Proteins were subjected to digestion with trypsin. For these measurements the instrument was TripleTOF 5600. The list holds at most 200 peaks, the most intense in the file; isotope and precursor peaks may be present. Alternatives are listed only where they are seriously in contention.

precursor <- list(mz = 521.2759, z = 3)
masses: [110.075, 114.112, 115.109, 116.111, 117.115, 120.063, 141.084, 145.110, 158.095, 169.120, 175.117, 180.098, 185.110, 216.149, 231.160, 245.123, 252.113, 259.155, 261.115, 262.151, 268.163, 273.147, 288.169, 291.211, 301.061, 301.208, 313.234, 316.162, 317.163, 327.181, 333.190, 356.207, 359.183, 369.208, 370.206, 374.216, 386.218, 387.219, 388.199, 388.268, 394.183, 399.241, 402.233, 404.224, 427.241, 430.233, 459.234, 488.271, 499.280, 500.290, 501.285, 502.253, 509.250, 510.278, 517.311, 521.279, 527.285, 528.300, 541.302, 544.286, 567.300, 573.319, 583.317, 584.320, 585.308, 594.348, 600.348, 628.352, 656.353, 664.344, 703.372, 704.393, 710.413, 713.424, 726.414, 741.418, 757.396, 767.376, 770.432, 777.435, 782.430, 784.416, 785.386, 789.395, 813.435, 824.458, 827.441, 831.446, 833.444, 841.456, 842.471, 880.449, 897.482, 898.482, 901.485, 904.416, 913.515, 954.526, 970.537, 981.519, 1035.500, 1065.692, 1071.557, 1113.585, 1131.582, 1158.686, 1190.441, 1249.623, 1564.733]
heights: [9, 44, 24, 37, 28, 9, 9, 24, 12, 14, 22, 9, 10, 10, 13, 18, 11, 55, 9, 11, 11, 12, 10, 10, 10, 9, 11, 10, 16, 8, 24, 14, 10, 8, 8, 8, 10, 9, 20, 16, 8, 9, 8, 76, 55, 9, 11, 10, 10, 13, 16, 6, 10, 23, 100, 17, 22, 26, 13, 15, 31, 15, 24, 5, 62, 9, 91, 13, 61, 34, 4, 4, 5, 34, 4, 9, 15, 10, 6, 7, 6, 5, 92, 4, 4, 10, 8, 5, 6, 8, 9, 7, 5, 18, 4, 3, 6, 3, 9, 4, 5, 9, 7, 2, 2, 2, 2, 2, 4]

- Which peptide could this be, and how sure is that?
  [+144.1021]-NPATGAEIM[+15.9949]IAASR (99%)

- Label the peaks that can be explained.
  114.112 -> reporter | 115.109 -> reporter | 116.111 -> reporter | 117.115 -> reporter | 145.110 -> cleaved tag | 158.095 -> y1-NH3 | 175.117 -> y1 | 231.160 -> a1 | 245.123 -> y2-NH3 | 259.155 -> b1 | 262.151 -> y2 | 316.162 -> y3-NH3 | 333.190 -> y3 | 356.207 -> b2 | 386.218 -> y4-H2O | 399.241 -> a3 | 404.224 -> y4 | 427.241 -> b3 | 500.290 -> y5-NH3 | 509.250 -> y10-NH3++ | 510.278 -> b4-H2O | 517.311 -> y5 | 521.279 -> precursor+++ | 528.300 -> b4 | 567.300 -> b5-H2O | 585.308 -> b5 | 600.348 -> y6-CH4SO | 628.352 -> a6 | 656.353 -> b6 | 664.344 -> y6 | 757.396 -> a7 | 767.376 -> b7-H2O | 777.435 -> y7 | 785.386 -> b7 | 842.471 -> y8-CH4SO | 880.449 -> b8-H2O | 898.482 -> b8 | 913.515 -> y9-CH4SO | 970.537 -> y10-CH4SO | 981.519 -> b9-CH4SO

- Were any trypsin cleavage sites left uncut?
  Count: 0.